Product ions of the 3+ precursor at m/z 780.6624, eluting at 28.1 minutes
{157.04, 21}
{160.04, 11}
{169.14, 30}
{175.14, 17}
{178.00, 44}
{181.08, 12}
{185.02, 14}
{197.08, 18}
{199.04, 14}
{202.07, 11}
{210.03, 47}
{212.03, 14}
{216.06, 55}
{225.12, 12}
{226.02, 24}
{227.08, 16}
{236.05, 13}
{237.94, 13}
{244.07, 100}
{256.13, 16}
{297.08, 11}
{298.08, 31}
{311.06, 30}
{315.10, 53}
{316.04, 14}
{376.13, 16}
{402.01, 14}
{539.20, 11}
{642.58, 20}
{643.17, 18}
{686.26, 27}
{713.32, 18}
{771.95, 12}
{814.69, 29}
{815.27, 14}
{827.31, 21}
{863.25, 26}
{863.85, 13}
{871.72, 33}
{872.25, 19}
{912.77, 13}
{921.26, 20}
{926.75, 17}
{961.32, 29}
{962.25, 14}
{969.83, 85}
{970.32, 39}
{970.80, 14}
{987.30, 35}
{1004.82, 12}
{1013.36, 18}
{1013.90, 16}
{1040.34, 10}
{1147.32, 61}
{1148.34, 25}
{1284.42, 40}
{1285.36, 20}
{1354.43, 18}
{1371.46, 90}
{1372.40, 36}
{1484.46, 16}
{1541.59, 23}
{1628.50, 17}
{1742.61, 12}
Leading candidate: NEASPVNSGISHC(+57.02)C(+57.02)NSSYSNR 99%
PTMs: carbamidomethylation on C13 and carbamidomethylation on C14
Precursor error: -0.1 ppm
Share of listed intensity explained: 64%
Bond coverage: 17 of 20
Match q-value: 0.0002
Precursor neutral mass: 2338.965 Da
Order not shown by the fragments: N1-E2, S19-N20
Peak identities: [(157.04, "y1-H2O+"), (175.14, "y1+"), (216.06, "a2+"), (226.02, "b2-H2O+"), (244.07, "b2+"), (297.08, "b3-H2O+"), (298.08, "b3-NH3+"), (315.10, "b3+"), (376.13, "y3+"), (402.01, "b4+"), (539.20, "y4+"), (642.58, "y10++"), (686.26, "y11++"), (713.32, "y6+"), (815.27, "y14++"), (827.31, "y7+"), (871.72, "y15++"), (921.26, "y16++"), (961.32, "y17-NH3++ or y17-H2O++"), (969.83, "y17++"), (987.30, "y8+"), (1013.36, "y18++"), (1147.32, "y9+"), (1148.34, "y9+ M+1"), (1284.42, "y10+"), (1285.36, "y10+ M+1"), (1354.43, "y11-NH3+"), (1371.46, "y11+"), (1372.40, "y11+ M+1"), (1484.46, "y12+"), (1541.59, "y13+"), (1628.50, "y14+"), (1742.61, "y15+")]

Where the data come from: The sample was digested using trypsin. Fragmentation by HCD. Expect fragment mass errors of up to 0.5 m/z.